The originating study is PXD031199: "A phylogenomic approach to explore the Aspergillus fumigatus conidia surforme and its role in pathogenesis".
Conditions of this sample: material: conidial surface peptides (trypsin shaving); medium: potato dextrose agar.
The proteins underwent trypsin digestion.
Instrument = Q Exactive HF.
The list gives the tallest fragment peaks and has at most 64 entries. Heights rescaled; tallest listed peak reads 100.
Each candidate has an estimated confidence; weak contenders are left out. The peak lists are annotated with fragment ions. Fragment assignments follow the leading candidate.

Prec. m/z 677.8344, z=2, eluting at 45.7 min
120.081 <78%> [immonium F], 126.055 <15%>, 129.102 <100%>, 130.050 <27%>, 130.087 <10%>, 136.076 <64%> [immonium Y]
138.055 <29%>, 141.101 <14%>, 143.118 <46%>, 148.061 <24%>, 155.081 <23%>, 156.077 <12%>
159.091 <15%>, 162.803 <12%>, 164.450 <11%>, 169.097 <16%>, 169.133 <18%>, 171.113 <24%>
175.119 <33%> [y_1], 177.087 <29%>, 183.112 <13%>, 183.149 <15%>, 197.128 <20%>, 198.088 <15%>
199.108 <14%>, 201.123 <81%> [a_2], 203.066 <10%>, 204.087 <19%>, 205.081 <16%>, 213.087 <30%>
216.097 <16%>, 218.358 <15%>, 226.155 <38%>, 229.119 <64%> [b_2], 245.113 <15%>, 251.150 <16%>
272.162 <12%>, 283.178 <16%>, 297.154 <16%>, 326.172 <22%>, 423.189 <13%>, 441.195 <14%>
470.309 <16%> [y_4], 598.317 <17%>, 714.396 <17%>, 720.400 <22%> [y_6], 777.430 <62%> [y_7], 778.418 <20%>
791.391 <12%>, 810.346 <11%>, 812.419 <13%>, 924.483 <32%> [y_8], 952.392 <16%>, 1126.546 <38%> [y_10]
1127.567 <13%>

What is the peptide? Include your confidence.
VESDFGYSPVVR [0.99]